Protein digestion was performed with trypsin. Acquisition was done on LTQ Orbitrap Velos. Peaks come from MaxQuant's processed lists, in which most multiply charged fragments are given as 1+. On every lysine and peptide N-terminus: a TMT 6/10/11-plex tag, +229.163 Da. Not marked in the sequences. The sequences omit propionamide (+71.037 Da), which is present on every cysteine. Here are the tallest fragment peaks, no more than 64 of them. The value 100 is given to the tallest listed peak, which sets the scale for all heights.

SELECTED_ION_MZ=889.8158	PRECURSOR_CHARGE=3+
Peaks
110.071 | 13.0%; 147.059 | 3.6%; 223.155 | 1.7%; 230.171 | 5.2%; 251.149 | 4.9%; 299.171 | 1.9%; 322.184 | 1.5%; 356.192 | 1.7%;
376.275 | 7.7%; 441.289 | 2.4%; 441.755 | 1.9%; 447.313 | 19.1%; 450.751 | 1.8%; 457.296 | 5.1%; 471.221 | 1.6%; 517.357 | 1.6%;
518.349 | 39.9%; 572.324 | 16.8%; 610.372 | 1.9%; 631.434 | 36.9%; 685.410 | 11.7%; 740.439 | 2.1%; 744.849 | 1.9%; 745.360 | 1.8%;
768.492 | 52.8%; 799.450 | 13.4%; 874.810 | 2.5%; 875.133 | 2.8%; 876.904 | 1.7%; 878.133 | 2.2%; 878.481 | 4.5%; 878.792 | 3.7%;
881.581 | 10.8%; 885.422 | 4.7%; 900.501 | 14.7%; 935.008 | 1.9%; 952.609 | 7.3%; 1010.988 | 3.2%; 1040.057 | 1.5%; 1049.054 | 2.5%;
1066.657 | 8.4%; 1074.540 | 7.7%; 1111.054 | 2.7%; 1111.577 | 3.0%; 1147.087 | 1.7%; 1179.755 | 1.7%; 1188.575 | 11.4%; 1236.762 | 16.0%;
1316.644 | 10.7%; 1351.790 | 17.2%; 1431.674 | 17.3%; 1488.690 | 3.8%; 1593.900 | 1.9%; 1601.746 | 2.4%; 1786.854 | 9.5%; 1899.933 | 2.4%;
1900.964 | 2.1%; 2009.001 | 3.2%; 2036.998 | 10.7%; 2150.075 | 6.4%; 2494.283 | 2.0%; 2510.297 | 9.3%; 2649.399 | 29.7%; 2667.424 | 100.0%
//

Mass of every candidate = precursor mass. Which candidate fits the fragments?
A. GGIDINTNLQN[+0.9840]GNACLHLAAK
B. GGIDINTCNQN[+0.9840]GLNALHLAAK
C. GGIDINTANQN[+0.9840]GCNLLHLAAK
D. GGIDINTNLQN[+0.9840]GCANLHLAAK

B: GGIDINTCNQN[+0.9840]GLNALHLAAK. Matched b and y ions by option: 18 for A, 30 for B, 18 for C and 19 for D.

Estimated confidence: 99%
Fragment assignments:
376.275	y1
447.313	y2
518.349	y3
631.434	y4
768.492	y5
881.581	y6
441.289	y6(2+)
952.609	y7
1066.657	y8
1179.755	y9
1236.762	y10
1351.790	y11
740.439	y12(2+)
1593.900	y13
935.008	y15(2+)
457.296	b3
572.324	b4
685.410	b5
799.450	b6
900.501	b7
1074.540	b8
1188.575	b9
1316.644	b10
1431.674	b11
1488.690	b12
1786.854	b15
1899.933	b16
2036.998	b17
2150.075	b18
1111.054	b19(2+)
610.372	y10-NH3(2+)
1040.057	y17-NH3(2+)
2009.001	a17
2667.424	p
223.155	int LH-CO
251.149	int LH
299.171	int LNA
356.192	int GLNA
110.071	H immonium
230.171	tag ion